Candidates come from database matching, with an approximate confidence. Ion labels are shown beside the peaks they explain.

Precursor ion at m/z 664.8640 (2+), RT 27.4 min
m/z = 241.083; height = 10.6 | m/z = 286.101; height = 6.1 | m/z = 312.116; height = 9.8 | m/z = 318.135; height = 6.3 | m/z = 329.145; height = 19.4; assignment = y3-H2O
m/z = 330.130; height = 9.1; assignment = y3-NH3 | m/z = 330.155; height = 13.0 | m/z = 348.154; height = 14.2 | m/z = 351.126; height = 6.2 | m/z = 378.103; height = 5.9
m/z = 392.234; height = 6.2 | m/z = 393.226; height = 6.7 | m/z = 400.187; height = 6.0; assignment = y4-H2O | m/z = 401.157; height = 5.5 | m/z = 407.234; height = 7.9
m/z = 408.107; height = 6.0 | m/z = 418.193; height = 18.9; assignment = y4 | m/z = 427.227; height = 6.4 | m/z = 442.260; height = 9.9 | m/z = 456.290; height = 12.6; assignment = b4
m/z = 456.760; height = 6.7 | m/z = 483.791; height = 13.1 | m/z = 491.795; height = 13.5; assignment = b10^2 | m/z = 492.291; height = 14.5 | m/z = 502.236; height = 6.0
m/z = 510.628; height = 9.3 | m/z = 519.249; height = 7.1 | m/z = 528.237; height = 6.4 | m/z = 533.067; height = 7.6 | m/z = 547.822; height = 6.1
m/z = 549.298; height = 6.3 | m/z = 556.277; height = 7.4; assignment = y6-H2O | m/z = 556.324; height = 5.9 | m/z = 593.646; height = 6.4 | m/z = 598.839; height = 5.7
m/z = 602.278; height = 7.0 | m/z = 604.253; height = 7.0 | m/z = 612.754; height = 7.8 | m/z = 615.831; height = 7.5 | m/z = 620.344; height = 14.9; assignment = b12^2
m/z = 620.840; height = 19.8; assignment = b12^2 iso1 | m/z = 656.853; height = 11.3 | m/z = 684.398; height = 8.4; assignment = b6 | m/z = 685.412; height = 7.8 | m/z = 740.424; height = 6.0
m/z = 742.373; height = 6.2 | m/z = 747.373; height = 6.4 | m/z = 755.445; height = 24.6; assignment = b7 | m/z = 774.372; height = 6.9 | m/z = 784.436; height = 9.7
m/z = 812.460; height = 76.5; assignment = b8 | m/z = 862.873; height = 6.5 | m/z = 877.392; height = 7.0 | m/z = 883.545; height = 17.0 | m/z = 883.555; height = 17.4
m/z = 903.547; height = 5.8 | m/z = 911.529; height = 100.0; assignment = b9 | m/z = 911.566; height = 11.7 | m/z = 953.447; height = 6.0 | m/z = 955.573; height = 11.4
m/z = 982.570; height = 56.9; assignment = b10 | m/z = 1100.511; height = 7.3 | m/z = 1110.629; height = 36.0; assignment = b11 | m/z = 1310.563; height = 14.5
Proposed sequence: VVTRIDAGVAQEA
ID confidence: 99%
Next best: -
Modified residues: none | Calculated monoisotopic mass: 1327.7096 Da | Explained intensity: 51% | Bonds covered: 8 of 12 | Species: Caulobacter vibrioides | Residues whose order the peaks leave open: V1-R4, I5-D6

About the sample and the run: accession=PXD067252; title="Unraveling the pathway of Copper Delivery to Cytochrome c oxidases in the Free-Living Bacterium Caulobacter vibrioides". Sample source (organism): Caulobacter vibrioides NA1000. Digest: trypsin. Acquired on timsTOF Pro.